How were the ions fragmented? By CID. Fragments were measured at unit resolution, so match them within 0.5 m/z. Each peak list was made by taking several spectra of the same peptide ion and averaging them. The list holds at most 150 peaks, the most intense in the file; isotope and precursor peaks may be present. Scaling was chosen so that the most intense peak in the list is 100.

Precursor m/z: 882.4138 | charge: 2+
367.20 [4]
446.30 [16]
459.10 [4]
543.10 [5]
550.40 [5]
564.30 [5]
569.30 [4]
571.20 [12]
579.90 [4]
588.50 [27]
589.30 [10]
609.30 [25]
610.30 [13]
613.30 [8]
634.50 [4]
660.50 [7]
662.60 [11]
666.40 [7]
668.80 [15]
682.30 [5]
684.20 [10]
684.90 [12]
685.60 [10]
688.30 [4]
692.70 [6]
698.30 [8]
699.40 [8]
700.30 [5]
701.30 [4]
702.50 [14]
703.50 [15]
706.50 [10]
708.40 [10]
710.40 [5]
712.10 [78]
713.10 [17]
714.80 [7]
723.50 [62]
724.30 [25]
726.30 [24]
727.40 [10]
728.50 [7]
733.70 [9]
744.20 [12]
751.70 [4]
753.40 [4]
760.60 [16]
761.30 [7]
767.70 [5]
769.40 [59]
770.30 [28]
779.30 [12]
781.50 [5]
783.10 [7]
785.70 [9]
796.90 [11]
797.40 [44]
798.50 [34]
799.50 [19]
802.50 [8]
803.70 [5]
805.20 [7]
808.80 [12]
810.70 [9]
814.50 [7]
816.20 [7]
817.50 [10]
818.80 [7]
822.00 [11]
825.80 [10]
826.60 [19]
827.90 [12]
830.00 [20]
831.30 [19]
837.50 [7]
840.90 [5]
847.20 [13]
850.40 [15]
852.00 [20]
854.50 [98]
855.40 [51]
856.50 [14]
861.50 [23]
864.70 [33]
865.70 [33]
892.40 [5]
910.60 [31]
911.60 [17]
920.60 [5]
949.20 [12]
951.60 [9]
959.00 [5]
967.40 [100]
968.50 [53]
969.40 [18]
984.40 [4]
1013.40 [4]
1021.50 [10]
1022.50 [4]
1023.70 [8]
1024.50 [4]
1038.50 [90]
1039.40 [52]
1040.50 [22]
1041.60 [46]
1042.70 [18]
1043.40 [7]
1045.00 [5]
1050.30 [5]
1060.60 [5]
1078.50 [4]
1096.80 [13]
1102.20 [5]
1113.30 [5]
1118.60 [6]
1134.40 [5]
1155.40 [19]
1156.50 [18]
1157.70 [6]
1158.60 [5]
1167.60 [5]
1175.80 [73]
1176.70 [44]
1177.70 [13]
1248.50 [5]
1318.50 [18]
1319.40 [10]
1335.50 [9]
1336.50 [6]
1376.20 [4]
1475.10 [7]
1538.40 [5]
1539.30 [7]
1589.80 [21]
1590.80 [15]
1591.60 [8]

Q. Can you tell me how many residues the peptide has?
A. Residues: 15.

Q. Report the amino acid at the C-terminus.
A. R = arginine.

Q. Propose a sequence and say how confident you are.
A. LLDSC(+57.02)HALMNYGVDR
Chance of being right: 99%

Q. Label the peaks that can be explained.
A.
446.30	y4
571.20	b5-H2O
588.50	y10(2+)
609.30	y5
610.30	y5 13C
708.40	b6-H2O
712.10	y12(2+)
723.50	y6
726.30	b6
727.40	b6 13C
769.40	y13(2+)
779.30	b7-H2O
797.40	b7
837.50	y7-NH3
854.50	y7
855.40	y7 13C
892.40	b8-H2O
910.60	b8
911.60	b8 13C
967.40	y8
968.50	y8 13C
1023.70	b9-H2O
1038.50	y9
1039.40	y9 13C
1041.60	b9
1042.70	b9 13C
1175.80	y10
1176.70	y10 13C
1335.50	y11
1336.50	y11 13C
1589.80	b14
1590.80	b14 13C

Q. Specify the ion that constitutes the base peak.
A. The annotation at m/z 967.40 is y8, which stands for the last 8 residues (LMNYGVDR), charge 1+.